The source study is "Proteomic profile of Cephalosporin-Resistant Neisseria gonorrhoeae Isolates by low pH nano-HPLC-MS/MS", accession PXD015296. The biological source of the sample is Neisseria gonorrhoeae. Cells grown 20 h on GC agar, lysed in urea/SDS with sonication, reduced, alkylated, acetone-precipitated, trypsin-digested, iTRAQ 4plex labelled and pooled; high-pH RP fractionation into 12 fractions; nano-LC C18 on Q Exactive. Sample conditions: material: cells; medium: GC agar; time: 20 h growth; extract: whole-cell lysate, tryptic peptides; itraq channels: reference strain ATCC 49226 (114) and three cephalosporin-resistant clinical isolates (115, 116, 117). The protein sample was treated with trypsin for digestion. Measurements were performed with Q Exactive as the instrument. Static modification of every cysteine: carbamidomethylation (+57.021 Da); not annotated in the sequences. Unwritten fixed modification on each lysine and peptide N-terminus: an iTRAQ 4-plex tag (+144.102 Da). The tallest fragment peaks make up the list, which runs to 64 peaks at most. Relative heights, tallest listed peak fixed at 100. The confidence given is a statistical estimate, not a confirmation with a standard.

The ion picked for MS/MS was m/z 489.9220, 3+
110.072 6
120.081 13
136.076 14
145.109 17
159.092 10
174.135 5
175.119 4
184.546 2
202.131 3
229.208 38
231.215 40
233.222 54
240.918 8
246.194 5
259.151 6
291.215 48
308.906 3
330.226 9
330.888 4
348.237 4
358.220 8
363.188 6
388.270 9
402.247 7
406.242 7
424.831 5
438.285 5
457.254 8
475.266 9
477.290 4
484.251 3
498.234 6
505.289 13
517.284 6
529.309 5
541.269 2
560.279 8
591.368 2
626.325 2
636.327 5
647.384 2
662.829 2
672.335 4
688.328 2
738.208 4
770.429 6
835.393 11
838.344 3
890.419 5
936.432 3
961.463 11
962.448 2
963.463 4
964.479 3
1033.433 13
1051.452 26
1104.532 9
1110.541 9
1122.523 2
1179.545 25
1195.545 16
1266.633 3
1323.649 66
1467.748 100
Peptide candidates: not identified